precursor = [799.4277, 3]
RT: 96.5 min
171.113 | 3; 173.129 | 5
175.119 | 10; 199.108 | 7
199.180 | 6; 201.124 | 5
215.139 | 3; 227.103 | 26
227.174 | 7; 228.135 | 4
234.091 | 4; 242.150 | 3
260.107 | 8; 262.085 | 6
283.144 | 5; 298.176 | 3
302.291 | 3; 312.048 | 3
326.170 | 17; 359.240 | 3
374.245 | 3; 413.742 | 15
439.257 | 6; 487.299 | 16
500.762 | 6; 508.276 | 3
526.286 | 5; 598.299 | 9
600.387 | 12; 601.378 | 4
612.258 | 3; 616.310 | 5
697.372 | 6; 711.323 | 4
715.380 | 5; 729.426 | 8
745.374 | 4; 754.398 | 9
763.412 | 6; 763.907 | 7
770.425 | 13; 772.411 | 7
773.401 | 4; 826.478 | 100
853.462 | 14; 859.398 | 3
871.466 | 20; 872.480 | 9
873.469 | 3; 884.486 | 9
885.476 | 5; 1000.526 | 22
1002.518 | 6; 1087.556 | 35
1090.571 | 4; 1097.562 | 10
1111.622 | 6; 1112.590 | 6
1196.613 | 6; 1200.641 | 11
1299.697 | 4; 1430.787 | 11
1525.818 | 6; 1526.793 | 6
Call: AGMLGSVVGVPEVLSC[Propionamide]PELGALAR
Confidence: high
Mods: propionamide on C16
Molecular formula: C104H178N28O32S2
Calculated monoisotopic mass: 2395.2603 Da
Error: +0.4 ppm
Intensity explained: 76%
Protein's organism: Ectocarpus siliculosus
Observed mass: 2395.261 Da
Residues whose order the peaks leave open: A1-M3, L4-V7, P11-E12, G20-A21, L22-A23
Fragment assignments:
171.113 → internal LG
173.129 → internal LS-CO
175.119 → y(1)
199.108 → internal PE-CO
201.124 → internal LS
227.103 → internal PE
234.091 → internal SC[Propionamide]-CO
242.150 → internal LGA
260.107 → b(3)
262.085 → internal SC[Propionamide]
326.170 → internal VPE
359.240 → y(3)
413.742 → y(8) 2+
439.257 → internal PEVL
487.299 → y(5)
500.762 → y(9) 2+
526.286 → internal PEVLS
598.299 → b(7)-H2O
600.387 → y(6)
616.310 → b(7)
697.372 → b(8)-H2O
715.380 → b(8)
729.426 → y(7)
754.398 → b(9)-H2O
763.412 → y(14) 2+
763.907 → y(14) 2+ 13C
772.411 → b(9)
826.478 → y(8)
853.462 → b(10)-H2O
871.466 → b(10)
1000.526 → y(9)
1087.556 → y(10)
1097.562 → b(12)
1196.613 → b(13)
1200.641 → y(11)
1299.697 → y(12)
1525.818 → y(14)

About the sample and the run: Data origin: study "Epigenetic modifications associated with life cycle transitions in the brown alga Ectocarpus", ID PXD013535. Sampled organism(s): Ectocarpus siliculosus. Conditions of this sample: strain: Ec32; material: histones from isolated nuclei; extract: acid-extracted histones, SDS-PAGE gel band, protease digest. The enzyme used for digestion was trypsin. Acquired on Q Exactive HF-X with HCD.